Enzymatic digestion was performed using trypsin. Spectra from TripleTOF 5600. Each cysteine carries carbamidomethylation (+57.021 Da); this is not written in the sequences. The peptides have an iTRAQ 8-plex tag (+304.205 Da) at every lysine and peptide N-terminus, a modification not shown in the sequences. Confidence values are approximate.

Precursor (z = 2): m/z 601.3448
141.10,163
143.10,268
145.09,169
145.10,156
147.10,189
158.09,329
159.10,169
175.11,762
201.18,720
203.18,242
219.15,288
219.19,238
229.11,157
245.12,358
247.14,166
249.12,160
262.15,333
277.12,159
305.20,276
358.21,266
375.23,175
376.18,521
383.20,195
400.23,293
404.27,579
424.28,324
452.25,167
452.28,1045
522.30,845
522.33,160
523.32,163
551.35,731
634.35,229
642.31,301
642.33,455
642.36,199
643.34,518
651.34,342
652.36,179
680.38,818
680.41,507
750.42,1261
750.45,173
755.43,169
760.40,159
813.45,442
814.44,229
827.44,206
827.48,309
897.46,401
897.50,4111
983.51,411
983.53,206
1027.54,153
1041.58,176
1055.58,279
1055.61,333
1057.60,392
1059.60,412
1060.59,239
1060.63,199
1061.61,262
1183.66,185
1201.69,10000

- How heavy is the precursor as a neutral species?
  1200.675 Da, the result of (m/z minus 1.00728) times 2.

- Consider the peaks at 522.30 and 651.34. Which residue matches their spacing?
  The difference is 129.04, which corresponds to glutamate (E), residue mass 129.04.

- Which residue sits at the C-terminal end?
  Arginine (R).

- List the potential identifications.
  FVEFLSR (99%)

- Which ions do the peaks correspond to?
  1201.69 is precursor, 750.42 is y6, 452.28 is b1, 522.30 is y4, 680.38 is b3, 551.35 is b2, 245.12 is y2-17, 651.34 is y5, 262.15 is y2, 424.28 is a1, 827.48 is b4, 358.21 is y3-17, 375.23 is y3